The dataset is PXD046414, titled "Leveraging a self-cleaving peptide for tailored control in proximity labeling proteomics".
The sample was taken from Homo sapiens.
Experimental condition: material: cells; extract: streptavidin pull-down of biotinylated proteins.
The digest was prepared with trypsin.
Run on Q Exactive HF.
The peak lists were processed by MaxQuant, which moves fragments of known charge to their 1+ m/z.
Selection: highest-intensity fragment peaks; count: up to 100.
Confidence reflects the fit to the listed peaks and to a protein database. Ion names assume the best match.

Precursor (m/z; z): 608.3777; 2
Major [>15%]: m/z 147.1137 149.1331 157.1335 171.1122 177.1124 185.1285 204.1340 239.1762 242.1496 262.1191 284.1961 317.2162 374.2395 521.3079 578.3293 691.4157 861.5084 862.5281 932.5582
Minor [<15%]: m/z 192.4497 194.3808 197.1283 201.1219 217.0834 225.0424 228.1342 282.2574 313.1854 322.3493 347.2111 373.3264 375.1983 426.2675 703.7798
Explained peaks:
  147.1137 y1
  204.1340 y2
  317.2162 y3
  374.2395 y4
  521.3079 y5
  578.3293 y6
  691.4157 y7
  861.5084 y9
  932.5582 y10
  171.1122 b2
  284.1961 b3
  157.1335 int. AL-CO
  185.1285 int. AL
  228.1342 int. GLG
  242.1496 int. LAG
  262.1191 int. GFG
  313.1854 int. ALAG
Suggested sequence: VALAGLLGFGLGK
Estimated confidence: confident, 99%
Elemental formula: C58H98N14O14; Theoretical neutral mass: 1214.7387 Da; Bonds covered: 10 of 12; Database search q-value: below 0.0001; Taxon: Homo sapiens